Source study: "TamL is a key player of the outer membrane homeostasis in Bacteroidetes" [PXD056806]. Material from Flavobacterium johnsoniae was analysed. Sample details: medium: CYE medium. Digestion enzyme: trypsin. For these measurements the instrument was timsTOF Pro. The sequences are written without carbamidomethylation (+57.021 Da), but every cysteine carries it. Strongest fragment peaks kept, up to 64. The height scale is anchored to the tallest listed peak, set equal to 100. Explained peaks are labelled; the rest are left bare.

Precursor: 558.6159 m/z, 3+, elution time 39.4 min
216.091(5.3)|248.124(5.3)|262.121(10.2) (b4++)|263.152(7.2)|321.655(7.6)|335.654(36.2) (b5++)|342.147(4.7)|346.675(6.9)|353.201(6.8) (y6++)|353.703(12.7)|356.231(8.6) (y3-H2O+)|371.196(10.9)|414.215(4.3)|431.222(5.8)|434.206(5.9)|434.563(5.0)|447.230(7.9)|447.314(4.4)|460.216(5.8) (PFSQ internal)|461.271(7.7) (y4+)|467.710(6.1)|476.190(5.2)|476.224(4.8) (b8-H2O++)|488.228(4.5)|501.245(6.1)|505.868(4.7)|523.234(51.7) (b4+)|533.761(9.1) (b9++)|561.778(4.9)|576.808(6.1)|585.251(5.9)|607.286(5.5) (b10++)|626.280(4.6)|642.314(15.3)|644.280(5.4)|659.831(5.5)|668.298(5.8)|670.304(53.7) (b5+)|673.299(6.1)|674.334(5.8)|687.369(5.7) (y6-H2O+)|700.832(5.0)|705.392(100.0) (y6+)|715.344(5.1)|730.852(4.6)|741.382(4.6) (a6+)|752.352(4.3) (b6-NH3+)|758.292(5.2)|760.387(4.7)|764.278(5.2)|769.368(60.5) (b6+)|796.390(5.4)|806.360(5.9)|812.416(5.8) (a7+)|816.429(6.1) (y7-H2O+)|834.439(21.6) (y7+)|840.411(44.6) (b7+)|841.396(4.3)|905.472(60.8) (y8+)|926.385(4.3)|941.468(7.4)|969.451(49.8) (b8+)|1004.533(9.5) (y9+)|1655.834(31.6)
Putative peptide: NRDHFVAEPFSQVK
Match probability: 99%
Chemical formula: C75H112N22O22
Calculated mass: 1672.8322 Da
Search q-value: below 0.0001
Protein: NADH-quinone oxidoreductase subunit F (SAMN05444388_101709, A0A1M5H632)
Taxon: Flavobacterium johnsoniae